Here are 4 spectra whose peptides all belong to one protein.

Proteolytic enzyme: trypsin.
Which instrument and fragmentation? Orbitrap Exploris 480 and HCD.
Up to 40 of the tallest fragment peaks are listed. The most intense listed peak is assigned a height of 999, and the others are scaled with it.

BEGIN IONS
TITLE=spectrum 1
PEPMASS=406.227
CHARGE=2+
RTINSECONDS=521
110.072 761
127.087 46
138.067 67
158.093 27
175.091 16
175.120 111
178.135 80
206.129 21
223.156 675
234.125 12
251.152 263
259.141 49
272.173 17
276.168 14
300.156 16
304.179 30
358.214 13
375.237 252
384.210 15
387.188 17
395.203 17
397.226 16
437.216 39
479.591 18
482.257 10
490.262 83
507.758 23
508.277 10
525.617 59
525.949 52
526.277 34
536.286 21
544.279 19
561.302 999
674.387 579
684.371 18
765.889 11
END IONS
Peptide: HIADVTR
Probability correct: 0.99
Explained peaks: y5 (561.302), H immonium (110.072), a2 (223.156), y6 (674.387), b2 (251.152), y3 (375.237), y1 (175.120), y4 (490.262), y2-NH3 (259.141), b4 (437.216), b3-H2O (304.179), y1-NH3 (158.093), b5 (536.286), y5-NH3 (544.279), internal ADVT (387.188), parent-H2O^2 (397.226), internal IAD (300.156), y2 (276.168), y3-NH3 (358.214)

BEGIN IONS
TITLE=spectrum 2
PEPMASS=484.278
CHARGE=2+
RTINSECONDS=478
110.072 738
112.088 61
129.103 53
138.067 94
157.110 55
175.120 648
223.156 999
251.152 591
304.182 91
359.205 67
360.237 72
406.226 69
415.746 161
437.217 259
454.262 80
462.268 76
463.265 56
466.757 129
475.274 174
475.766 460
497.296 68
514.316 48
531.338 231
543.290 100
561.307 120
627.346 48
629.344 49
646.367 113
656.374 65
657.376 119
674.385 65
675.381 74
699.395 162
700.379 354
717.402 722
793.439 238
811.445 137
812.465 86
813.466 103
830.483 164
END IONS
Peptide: HIADVTRR
Probability correct: 0.99
Explained peaks: a2 (223.156), H immonium (110.072), y6 (717.402), y1 (175.120), b2 (251.152), parent-NH3^2 (475.766), y6-NH3 (700.379), b4 (437.217), b7 (793.439), y4 (531.338), parent-H2O^2 (475.274), y7 (830.483), y6-H2O (699.395), y7^2 (415.746), y5 (646.367), y7-NH3 (813.466), b3-H2O (304.182), y6^2 (359.205), R-NH3 immonium (112.088), y1-H2O (157.110), y5-NH3 (629.344), y4-NH3 (514.316)

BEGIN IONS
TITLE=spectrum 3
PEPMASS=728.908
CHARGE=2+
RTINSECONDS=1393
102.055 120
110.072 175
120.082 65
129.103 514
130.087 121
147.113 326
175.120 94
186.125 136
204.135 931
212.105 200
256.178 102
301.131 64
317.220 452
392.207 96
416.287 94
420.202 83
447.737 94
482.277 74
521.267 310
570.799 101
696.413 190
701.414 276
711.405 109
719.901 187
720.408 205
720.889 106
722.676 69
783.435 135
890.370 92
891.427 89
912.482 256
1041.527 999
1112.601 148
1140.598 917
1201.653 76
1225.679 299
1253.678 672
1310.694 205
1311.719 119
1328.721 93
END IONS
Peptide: RVPETLSEEVIGK
Probability correct: 0.99
Explained peaks: b9 (1041.527), y2 (204.135), b10 (1140.598), b11 (1253.678), y1-H2O (129.103), y3 (317.220), y1 (147.113), b9^2 (521.267), a11 (1225.679), b8 (912.482), b12 (1310.694), parent-H2O^2 13C (720.408), b6 (696.413), parent-H2O^2 (719.901), a10 (1112.601), y2-H2O (186.125), b7 (783.435), y1-NH3 (130.087), E immonium (102.055), b2 (256.178), b10^2 (570.799), b8-H2O^2 (447.737), y4 (416.287), b4 (482.277)

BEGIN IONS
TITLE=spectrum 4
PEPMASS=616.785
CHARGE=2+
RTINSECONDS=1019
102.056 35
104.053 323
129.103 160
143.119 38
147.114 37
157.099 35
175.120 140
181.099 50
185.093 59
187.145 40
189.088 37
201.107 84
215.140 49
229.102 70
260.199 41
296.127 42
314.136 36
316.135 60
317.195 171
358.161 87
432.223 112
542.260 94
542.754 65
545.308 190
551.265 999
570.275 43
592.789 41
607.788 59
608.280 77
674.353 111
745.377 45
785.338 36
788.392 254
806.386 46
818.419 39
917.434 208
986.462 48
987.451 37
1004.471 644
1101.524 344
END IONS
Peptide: MPSENELDAAR
Probability correct: 0.99
Explained peaks: y10^2 (551.265), y9 (1004.471), y10 (1101.524), M immonium (104.053), y7 (788.392), y8 (917.434), y5 (545.308), y3 (317.195), y1 (175.120), y4 (432.223), y6 (674.353), y10-H2O^2 (542.260), internal ELD (358.161), a2 (201.107), b2 (229.102), y10-NH3^2 (542.754), b3 (316.135), internal PS (185.093), y9-H2O (986.462), internal PSE-H2O (296.127), y9-NH3 (987.451), internal PSE (314.136), E immonium (102.056), internal PS-CO (157.099)

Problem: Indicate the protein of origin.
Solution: NAD(P)H dehydrogenase (quinone) (C3Y92_00660, A0A4P6HL79, Solidesulfovibrio carbinolicus).

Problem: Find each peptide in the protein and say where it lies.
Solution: RVPETLSEEVIGK (37-49), MPSENELDAAR (178-188), HIADVTR (193-199), HIADVTRR (193-200).

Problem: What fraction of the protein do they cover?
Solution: 32 of 203 amino acid residues (16%).